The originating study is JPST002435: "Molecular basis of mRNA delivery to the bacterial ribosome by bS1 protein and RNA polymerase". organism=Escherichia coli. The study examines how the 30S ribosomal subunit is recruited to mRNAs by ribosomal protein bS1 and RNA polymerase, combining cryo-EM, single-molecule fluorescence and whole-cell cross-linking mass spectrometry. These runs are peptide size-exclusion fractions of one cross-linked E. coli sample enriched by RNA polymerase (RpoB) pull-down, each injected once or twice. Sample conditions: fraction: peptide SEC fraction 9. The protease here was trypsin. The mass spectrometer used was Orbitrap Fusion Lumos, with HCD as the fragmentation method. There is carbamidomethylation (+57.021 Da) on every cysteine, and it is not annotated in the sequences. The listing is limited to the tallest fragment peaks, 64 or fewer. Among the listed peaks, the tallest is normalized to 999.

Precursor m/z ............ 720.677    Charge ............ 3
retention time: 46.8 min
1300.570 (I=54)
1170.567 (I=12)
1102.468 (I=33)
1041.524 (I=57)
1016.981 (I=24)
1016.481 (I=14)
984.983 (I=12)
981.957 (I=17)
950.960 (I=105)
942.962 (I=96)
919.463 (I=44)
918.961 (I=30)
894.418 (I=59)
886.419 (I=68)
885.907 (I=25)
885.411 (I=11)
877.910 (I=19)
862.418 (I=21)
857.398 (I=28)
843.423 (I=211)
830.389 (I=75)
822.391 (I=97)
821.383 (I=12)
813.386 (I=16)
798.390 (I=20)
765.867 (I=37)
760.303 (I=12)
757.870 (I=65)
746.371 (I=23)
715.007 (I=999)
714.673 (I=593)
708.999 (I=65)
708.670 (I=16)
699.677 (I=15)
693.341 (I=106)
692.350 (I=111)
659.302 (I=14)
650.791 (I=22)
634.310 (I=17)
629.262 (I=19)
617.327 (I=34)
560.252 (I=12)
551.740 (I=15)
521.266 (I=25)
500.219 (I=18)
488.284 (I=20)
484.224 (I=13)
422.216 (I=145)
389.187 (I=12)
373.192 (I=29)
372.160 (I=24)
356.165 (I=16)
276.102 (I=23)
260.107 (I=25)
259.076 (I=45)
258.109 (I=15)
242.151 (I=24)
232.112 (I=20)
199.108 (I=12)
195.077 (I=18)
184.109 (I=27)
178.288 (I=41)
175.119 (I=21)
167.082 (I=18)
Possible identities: {"QM[+15.9949]LQEMGREPTPEELAER": 0.99}
PTMs: oxidation on M2
Elemental formula: C88H146N26O33S2
Theoretical neutral mass: 2158.9987 Da
Bond coverage: 13 of 17
Precursor neutral mass: 2159.009 Da
Order taken from the database: G7-R8, P10-T11, L15-E17
Assignments: y1 175.119; int(PT) 199.108; int(LQ) 242.151; int(QE) 258.109; b2-NH3 259.076; b2 276.102; b3-NH3 372.160; b3 389.187; y7 2+ 422.216; y4 488.284; b4-NH3 500.219; y9 2+ 521.266; b9-NH3 2+ 551.740; b9 2+ 560.252; y5 617.327; b5-NH3 629.262; b11-NH3 2+ 650.791; b11 2+ 659.302; y12 2+ 692.350; parent-H2O 3+ 714.673; parent-NH3 3+ 715.007; y6 746.371; y13 2+ 757.870; b6-NH3 760.303; y14-H2O 2+ 813.386; y14 2+ 822.391; y7 843.423; y15-NH3 2+ 877.910; y15 2+ 886.419; y16 2+ 942.962; y17 2+ 1016.481; y17 2+ iso1 1016.981; y9 1041.524; b9-NH3 1102.468; y10 1170.567; b11-NH3 1300.570